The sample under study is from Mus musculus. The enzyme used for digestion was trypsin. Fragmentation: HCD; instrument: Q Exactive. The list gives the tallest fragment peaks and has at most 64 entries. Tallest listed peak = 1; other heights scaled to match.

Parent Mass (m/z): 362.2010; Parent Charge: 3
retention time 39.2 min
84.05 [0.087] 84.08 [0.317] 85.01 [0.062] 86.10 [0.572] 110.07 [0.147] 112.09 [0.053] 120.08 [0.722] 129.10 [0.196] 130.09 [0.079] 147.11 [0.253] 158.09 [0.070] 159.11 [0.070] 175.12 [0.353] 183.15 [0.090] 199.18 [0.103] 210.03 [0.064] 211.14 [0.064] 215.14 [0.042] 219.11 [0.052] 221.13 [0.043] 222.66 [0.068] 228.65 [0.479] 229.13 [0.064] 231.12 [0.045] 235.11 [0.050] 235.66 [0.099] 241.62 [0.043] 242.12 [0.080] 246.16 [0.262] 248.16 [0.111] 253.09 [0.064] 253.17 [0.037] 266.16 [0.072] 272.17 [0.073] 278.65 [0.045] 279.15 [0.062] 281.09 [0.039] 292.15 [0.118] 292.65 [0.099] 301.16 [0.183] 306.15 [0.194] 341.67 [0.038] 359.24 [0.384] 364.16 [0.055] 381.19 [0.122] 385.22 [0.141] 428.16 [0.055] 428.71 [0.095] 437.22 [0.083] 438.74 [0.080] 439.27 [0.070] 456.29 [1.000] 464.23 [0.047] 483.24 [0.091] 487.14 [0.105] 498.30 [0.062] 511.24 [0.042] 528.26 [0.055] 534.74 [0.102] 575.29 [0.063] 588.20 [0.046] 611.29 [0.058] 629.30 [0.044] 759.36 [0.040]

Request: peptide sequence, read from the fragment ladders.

Neutral mass 1083.581 Da (precursor m/z 362.2010, 3+).

Here is the y series, read from the C-terminus and starting from water plus a proton (19.018):
y1 175.12: +156.10 = R
y2 246.16: +71.04 = A
y3 359.24: +113.08 = L/I
y4 456.29: +97.05 = P
From the last y ion up to MH+: 628.30 = a stretch that the mass alone does not identify

b series, N-terminal end first, starting from the mass of a proton (1.007):
b2 266.16: +265.15 = a gap that may be H + K (this step gives no order)
b3 381.19: +115.03 = a gap consistent with D
b4 528.26: +147.07 = F
b5 629.30: +101.04 = T

From these steps alone: <265.15><115.03>FTPLAR. L = Leu or Ile.

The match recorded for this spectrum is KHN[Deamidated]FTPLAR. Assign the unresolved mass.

The gap of 265.15 is KH, calculated 265.154.
The gap of 115.03 is N[Deamidated], calculated 115.027.
The whole peptide comes to 1083.583 Da, against 1083.581 measured.

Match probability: 99%
Peaks accounted for:
84.08	imm K-NH3
86.10	imm L/I
110.07	imm H
112.09	imm R-NH3
120.08	imm F
158.09	y1-NH3
175.12	y1
183.15	PL-CO internal
211.14	PL internal
228.65	y4 2+
229.13	y2-NH3
246.16	y2
253.09	HN[Deamidated] internal
266.16	b2
306.15	b5-H2O 2+
359.24	y3
364.16	b3-NH3
381.19	b3
439.27	y4-NH3
456.29	y4
528.26	b4
611.29	b5-H2O
629.30	b5